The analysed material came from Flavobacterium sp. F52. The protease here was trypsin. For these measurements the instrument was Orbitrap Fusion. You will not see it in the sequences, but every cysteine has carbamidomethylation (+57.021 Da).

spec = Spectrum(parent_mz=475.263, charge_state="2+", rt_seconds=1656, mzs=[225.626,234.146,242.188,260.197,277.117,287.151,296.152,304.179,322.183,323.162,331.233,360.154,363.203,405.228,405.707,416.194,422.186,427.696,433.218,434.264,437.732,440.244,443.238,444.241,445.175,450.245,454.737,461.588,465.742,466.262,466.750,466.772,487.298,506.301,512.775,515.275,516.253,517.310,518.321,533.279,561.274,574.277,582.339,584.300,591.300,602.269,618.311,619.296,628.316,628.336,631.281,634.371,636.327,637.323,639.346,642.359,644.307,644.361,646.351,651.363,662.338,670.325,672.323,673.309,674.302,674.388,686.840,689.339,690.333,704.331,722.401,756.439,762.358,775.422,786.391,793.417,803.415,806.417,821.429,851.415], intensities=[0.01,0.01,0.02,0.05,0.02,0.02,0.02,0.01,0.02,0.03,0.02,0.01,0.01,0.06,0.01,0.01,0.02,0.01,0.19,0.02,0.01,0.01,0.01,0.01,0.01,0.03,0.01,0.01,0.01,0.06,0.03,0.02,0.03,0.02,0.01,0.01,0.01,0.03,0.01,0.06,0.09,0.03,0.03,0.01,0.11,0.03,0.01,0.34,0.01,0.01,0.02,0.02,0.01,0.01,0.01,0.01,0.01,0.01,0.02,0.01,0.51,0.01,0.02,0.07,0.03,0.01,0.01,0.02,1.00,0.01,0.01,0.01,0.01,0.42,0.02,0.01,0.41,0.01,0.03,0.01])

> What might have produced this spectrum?
RFEWALK, 0.99

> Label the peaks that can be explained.
y2+ at 260.197, int. FE at 277.117, b2-NH3+ at 287.151, b2+ at 304.179, y3+ at 331.233, a3+ at 405.228, b3-NH3+ at 416.194, b3+ at 433.218, prec-H2O++ at 466.262, prec-NH3++ at 466.750, y4+ at 517.310, a4+ at 591.300, b4-NH3+ at 602.269, b4+ at 619.296, y5-H2O+ at 628.336, y5+ at 646.351, a5+ at 662.338, b5-H2O+ at 672.323, b5-NH3+ at 673.309, b5+ at 690.333, a6+ at 775.422, b6-NH3+ at 786.391, y6+ at 793.417, b6+ at 803.415

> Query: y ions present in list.
y2, y3, y4, y5 and y6.

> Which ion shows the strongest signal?
mz=690.333; ion=b5+; description=the first 5 residues (RFEWA), charge 1+